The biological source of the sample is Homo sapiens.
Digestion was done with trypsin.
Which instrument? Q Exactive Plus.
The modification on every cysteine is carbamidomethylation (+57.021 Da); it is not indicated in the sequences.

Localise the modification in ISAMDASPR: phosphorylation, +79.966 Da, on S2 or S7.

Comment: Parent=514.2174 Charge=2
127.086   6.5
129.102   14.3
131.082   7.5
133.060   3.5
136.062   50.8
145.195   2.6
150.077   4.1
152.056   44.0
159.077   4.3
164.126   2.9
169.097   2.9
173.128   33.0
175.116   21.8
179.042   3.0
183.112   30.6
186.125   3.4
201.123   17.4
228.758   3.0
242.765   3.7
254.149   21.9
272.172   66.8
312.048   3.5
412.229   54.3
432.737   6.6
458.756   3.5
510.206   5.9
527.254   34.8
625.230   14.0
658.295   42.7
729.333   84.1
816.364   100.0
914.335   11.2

The site is S7: ISAMDAS[Phospho]PR. b2 at 201.123, y4 at 510.206 and y5 at 625.230 can be explained by S7 but not by S2.

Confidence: 0.99
Assignments: 175.12: y1 | 272.17: y2 | 510.21: y4 | 625.23: y5 | 914.34: y8 | 201.12: b2 | 412.23: y4-H3PO4 | 527.25: y5-H3PO4 | 729.33: y7-H3PO4 | 816.36: y8-H3PO4 | 183.11: b2-H2O | 254.15: b3-H2O | 658.30: b7-H3PO4 | 173.13: a2 | 131.08: int(SA-CO) | 159.08: int(SA)